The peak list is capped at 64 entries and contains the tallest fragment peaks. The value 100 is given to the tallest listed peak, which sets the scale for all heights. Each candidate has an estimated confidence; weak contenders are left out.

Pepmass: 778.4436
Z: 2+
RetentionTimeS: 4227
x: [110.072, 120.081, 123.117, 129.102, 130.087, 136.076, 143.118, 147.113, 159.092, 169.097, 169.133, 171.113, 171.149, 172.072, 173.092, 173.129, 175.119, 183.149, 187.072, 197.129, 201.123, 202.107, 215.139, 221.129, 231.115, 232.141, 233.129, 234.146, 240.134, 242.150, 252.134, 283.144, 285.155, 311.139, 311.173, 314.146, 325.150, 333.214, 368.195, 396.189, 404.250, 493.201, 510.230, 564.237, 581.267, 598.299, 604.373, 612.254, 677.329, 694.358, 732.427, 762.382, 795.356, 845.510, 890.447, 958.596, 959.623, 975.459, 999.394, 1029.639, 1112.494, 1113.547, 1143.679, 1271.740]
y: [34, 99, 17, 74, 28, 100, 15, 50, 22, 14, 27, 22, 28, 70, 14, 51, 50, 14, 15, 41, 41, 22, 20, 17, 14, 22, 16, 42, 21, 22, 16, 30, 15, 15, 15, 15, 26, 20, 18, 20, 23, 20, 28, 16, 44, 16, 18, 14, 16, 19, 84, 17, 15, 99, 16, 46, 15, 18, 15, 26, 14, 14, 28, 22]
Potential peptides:
- GNLGANAILGASLAVSK: near certain, 99%
Intensity explained: 45%
Backbone bonds with an ion: 12 of 16
From protein: phosphopyruvate hydratase (Esi_0349_0004, D7FYQ9)
Residues the ladder does not order: G1-N2, G4-A5, G10-A11, S12-L13
Annotation: [(129.10, "y1-H2O"), (130.09, "y1-NH3"), (147.11, "y1"), (172.07, "b2"), (234.15, "y2"), (242.15, "int. LGA"), (285.16, "b3"), (314.15, "int. GANA"), (325.15, "b4-NH3"), (333.21, "y3"), (396.19, "b5-NH3"), (404.25, "y4"), (510.23, "b6-NH3"), (581.27, "b7-NH3"), (598.30, "b7"), (604.37, "y6"), (694.36, "b8-NH3"), (732.43, "y8"), (845.51, "y9"), (958.60, "y10"), (1029.64, "y11"), (1143.68, "y12"), (1271.74, "y14")]

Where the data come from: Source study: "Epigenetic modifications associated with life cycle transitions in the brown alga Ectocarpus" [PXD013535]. organism=Ectocarpus siliculosus. Recorded for this sample: strain: Ec32; material: histones from isolated nuclei; extract: acid-extracted histones, SDS-PAGE gel band, protease digest. Cleaved with trypsin. Data were collected with HCD fragmentation on Q Exactive HF-X.